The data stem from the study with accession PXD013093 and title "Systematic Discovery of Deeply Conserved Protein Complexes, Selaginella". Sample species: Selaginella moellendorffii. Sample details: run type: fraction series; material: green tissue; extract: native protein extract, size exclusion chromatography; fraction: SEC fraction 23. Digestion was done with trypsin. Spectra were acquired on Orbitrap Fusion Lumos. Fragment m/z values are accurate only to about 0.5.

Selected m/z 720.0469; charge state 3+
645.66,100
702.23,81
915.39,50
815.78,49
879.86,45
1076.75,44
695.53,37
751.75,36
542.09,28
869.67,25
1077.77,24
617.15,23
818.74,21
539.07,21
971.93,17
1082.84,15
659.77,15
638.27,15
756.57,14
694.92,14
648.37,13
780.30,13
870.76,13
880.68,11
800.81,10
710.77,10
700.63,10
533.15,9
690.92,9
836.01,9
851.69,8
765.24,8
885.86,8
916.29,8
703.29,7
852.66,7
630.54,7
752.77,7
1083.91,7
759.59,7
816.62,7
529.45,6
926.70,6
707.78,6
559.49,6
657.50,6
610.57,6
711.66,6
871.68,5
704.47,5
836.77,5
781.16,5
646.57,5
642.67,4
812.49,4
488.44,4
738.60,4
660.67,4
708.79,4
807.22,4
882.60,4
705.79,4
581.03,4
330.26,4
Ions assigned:
mz,ion
488.44,y(4)
559.49,y(5) +A
630.54,y(6) +A
759.59,y(7) +E
1076.75,y(10) +PGY
539.07,y(10)++
617.15,y(11)++ +R
645.66,y(12)++ +G
702.23,y(13)++ +L
751.75,y(14)++ +V
815.78,y(15)++ +Q
879.86,y(16)++ +Q
915.39,y(17)++ +A
971.93,y(18)++ +L
648.37,y(18)+++
330.26,b(3) +TDL
529.45,b(5) +AQ
657.50,b(6) +Q
756.57,b(7) +V
869.67,b(8) +L
926.70,b(9) +G
1082.84,b(10) +R
542.09,b(10)++
700.63,b(13)++ +PGY
765.24,b(14)++ +E
800.81,b(15)++ +A
836.01,b(16)++ +A
885.86,b(17)++ +V
738.60,b(7)-H2O
851.69,b(8)-H2O
533.15,b(10)-H2O++
870.76,b(8) isotope
1077.77,y(10) isotope
1083.91,b(10) isotope
Call: TDLAQQVLGRPGYEAAVVDR (99%)
Molecular formula: C93H152N28O31 | Theoretical neutral mass: 2157.1178 Da | Mass error: +0.5 ppm | Matched intensity: 74% | Bond coverage: 14 of 19 | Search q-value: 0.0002